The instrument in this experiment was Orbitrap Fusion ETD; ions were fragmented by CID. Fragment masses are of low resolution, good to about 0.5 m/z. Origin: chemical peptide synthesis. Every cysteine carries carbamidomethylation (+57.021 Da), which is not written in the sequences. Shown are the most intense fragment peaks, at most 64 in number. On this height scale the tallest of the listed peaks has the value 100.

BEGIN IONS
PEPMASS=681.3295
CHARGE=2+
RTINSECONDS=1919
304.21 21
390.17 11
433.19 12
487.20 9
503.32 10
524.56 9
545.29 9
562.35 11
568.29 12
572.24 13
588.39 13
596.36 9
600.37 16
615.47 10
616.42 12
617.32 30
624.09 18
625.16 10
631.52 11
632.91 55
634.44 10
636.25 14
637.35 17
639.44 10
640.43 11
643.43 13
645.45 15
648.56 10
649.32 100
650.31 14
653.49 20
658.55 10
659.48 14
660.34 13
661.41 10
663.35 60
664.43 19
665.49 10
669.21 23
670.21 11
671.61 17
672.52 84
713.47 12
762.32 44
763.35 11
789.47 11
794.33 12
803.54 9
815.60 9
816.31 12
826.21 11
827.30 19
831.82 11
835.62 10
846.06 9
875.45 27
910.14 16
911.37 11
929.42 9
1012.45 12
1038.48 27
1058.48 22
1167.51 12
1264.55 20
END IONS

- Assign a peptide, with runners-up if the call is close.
  PPEYLLSEEER [probable]

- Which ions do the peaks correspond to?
  304.21 (y(2) +ER) | 433.19 (y(3) +E) | 562.35 (y(4) +E) | 649.32 (y(5) +S) | 762.32 (y(6) +L) | 875.45 (y(7) +L) | 1038.48 (y(8) +Y) | 1167.51 (y(9) +E) | 1264.55 (y(10) +P) | 632.91 (y(10) 2+) | 487.20 (b(4)) | 600.37 (b(5) +L) | 713.47 (b(6) +L) | 929.42 (b(8) +SE) | 1058.48 (b(9) +E) | 672.52 (parent-H2O 2+) | 650.31 (y(5) iso1) | 763.35 (y(6) iso1)

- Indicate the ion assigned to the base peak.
  Peak at m/z 649.32, assigned y(5): the last 5 residues (SEEER), charge 1+.